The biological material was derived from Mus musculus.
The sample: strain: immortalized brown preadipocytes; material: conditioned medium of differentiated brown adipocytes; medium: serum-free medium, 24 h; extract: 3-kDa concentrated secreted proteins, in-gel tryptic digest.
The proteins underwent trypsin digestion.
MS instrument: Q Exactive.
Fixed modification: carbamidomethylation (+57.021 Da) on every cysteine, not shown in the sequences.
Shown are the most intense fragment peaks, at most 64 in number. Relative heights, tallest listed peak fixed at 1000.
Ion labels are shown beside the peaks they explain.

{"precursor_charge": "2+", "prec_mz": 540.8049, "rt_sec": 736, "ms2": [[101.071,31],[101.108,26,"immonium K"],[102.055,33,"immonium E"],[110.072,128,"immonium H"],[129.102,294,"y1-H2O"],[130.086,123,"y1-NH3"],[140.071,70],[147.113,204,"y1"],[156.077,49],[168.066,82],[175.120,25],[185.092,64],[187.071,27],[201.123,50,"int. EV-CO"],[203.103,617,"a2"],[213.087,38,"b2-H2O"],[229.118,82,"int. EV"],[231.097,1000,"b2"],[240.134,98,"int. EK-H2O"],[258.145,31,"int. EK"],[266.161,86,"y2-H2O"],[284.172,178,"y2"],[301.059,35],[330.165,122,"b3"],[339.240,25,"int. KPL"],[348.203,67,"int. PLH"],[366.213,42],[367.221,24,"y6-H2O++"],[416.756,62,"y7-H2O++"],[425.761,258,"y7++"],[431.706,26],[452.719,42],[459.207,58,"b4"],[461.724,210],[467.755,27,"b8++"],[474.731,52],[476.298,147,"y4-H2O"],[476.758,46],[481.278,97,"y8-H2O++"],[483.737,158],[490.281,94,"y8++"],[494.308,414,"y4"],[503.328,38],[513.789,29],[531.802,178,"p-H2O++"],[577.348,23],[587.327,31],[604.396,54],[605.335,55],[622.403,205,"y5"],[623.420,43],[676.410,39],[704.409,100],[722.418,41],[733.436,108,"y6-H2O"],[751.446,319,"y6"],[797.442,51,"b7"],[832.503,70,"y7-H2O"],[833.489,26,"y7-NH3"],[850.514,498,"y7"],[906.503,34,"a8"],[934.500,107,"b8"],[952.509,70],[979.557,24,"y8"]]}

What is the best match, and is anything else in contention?
TEVEKPLHK
Confidence: firm, 99%

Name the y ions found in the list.
y1, y2, y4, y5, y6, y7 and y8.

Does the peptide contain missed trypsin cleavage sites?
There are none.

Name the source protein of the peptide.
Decapping nuclease (Dxo, G3UX82), residues 13 to 21.